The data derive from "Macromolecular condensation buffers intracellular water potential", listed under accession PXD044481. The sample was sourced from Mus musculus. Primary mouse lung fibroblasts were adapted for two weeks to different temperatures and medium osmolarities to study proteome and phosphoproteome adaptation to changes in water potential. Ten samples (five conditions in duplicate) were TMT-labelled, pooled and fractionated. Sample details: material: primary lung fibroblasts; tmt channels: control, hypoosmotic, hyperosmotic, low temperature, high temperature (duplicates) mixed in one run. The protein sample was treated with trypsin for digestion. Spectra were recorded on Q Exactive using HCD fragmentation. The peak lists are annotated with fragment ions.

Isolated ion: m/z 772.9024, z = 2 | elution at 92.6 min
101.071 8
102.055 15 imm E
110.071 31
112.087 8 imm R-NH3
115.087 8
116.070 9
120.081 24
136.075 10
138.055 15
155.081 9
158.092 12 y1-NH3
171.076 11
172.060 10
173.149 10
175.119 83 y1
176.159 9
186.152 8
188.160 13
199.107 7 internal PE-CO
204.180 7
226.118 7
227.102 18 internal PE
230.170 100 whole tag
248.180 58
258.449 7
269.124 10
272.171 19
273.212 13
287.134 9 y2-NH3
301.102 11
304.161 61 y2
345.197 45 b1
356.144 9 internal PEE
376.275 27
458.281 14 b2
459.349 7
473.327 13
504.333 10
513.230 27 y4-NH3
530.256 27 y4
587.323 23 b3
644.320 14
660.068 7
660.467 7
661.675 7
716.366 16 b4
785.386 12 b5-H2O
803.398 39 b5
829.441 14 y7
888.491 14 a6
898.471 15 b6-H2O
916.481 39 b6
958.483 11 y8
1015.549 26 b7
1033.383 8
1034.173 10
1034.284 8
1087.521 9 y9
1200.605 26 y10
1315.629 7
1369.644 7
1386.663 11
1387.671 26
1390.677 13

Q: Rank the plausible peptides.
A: [TMT6plex]-DLEESLVPEER
Est. probability: 99%

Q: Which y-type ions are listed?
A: y1, y2, y4, y7, y8, y9 and y10.

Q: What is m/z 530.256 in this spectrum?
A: Ion: y4. m/z: 530.256. Corresponds to the last 4 residues (PEER), charge 1+.